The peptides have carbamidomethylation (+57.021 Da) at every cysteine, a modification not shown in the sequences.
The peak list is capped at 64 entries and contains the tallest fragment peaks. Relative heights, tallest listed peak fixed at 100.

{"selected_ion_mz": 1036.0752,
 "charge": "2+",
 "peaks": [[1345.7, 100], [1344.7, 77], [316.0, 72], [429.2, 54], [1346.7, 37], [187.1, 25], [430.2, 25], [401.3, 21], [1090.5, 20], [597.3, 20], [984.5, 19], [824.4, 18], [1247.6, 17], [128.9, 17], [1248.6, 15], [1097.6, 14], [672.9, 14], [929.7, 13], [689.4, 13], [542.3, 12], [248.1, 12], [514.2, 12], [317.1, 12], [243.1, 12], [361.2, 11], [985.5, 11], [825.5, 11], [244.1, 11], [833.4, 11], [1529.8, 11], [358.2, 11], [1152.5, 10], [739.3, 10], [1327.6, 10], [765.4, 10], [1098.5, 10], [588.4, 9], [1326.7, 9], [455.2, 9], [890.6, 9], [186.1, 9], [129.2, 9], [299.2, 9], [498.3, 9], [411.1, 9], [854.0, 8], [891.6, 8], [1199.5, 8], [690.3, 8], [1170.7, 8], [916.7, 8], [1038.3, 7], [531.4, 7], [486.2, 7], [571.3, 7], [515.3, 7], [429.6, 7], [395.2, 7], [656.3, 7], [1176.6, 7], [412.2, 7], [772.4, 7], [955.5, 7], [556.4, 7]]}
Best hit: ADELIGKPPIFGGSTGGLLTK
Certainty: firm
Alternatives: n/a
Modifications: none
Chemical formula: C94H155N23O29
Calculated mass: 2070.1361 Da
Precursor error: -0.1 ppm
Bond coverage: 13 of 20
Source protein: Photosystem I reaction center subunit II (Tery_3791, Q10Y37)
Residues whose order the peaks leave open: A1-D2, G6-K7, P9-F11, G13-S14, G17-L18, T20-K21
Peak identities:
b2: 187.1
y2: 248.1
b3: 316.0
y3: 361.2
b4-H2O: 411.1
b4: 429.2
a5: 514.2
y5: 531.4
b5: 542.3
y6: 588.4
y14++: 672.9
y7: 689.4
y16++: 765.4
b8: 824.4
b8 M+1: 825.5
y9: 833.4
y10: 890.6
y13: 1247.6
y13 M+1: 1248.6
y14-H2O: 1326.7
y14-NH3: 1327.6
y14: 1344.7
y16: 1529.8

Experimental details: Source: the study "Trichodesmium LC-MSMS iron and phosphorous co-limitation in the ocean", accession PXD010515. Species: Trichodesmium erythraeum IMS101. Enzyme: trypsin. Spectra were acquired on Orbitrap Fusion. Fragment m/z values are accurate only to about 0.5.